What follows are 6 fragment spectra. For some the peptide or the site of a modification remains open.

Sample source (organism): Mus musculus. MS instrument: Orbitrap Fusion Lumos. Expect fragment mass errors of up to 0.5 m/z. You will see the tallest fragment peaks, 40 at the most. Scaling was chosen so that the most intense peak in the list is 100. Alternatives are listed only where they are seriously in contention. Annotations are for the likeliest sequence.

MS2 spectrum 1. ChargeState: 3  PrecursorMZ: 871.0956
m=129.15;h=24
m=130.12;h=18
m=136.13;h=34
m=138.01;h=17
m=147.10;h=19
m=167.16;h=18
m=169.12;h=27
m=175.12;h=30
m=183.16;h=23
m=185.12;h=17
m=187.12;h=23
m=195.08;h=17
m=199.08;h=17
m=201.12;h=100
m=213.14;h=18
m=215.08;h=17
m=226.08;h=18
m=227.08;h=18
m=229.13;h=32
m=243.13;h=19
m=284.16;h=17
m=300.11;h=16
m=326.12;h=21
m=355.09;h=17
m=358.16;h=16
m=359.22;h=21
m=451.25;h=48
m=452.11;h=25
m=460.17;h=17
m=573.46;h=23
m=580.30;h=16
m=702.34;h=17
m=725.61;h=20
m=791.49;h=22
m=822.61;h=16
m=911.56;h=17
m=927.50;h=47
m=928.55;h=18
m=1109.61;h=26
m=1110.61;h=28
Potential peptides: no confident match

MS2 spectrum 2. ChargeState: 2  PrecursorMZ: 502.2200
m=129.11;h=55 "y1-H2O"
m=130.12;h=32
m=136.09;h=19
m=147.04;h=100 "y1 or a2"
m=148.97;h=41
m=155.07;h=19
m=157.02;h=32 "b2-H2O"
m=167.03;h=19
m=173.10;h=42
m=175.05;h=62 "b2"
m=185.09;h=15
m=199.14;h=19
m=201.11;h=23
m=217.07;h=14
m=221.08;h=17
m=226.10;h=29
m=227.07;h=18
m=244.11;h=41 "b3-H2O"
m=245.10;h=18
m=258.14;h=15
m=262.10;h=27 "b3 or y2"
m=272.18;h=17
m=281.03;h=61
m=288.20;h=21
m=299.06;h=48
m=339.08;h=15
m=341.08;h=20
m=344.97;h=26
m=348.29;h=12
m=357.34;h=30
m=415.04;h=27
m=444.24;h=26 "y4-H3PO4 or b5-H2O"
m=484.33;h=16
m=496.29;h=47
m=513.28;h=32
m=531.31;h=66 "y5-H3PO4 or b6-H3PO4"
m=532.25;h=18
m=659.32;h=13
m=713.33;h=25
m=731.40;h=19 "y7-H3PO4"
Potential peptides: {"SSSISS[Phospho]IDK": "tentative", "SSSIS[Phospho]SIDK": "speculative"}
Same sequence; the site is what is uncertain.

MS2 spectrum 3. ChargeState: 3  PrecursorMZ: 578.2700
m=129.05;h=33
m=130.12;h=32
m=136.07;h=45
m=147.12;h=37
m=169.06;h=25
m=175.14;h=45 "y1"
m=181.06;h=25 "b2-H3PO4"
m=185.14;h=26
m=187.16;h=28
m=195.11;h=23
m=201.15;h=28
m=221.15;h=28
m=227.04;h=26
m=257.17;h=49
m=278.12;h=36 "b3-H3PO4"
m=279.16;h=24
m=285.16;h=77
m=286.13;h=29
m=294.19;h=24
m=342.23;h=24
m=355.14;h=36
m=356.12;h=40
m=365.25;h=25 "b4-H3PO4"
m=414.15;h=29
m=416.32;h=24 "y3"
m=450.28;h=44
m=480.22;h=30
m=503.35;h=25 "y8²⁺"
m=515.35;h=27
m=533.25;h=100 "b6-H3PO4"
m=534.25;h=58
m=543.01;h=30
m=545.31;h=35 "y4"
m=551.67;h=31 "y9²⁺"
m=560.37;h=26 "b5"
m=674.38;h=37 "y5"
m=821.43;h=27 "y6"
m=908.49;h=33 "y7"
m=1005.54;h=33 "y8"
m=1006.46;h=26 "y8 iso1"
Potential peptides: {"T[Phospho]PPSPAPPSFEEQLR": "fair", "TPPS[Phospho]PAPPSFEEQLR": "speculative"}
Same sequence; the site is what is uncertain.

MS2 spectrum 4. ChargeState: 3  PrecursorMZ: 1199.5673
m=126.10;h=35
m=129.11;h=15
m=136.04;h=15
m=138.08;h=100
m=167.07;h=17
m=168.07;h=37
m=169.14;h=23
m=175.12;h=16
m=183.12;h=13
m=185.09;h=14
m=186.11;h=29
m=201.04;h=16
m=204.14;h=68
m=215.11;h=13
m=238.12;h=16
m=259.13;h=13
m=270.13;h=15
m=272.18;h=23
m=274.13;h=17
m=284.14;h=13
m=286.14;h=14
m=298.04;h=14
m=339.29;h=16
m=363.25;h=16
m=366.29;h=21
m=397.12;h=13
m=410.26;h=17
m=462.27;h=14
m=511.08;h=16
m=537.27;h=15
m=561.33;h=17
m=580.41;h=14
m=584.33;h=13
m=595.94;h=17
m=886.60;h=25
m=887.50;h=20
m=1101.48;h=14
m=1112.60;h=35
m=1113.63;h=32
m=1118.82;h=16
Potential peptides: unknown

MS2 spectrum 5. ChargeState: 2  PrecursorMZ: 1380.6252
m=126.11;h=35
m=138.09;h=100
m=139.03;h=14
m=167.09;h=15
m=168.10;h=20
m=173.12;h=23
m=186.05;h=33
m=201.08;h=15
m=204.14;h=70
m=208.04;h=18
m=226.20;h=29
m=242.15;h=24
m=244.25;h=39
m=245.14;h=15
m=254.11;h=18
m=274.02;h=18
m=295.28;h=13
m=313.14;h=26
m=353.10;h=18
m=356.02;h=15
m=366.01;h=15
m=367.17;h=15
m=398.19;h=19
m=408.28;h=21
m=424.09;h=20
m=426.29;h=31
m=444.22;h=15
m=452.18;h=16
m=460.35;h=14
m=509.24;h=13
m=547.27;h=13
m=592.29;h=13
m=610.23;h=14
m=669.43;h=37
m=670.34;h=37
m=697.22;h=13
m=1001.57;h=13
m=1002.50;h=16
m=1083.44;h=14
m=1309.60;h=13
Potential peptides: unidentified

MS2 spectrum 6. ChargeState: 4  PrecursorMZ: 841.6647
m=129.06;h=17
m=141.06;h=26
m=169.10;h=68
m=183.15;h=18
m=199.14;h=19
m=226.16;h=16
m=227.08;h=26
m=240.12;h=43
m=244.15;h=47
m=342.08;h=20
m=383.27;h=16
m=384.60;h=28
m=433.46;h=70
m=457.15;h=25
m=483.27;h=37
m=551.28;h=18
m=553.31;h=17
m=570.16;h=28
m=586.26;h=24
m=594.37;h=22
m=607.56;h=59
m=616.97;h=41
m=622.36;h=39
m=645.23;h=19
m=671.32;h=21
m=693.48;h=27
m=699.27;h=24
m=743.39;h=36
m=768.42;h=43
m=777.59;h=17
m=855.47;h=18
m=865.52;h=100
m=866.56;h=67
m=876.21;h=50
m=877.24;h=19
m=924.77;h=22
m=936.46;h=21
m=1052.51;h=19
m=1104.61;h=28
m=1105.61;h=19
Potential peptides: unidentified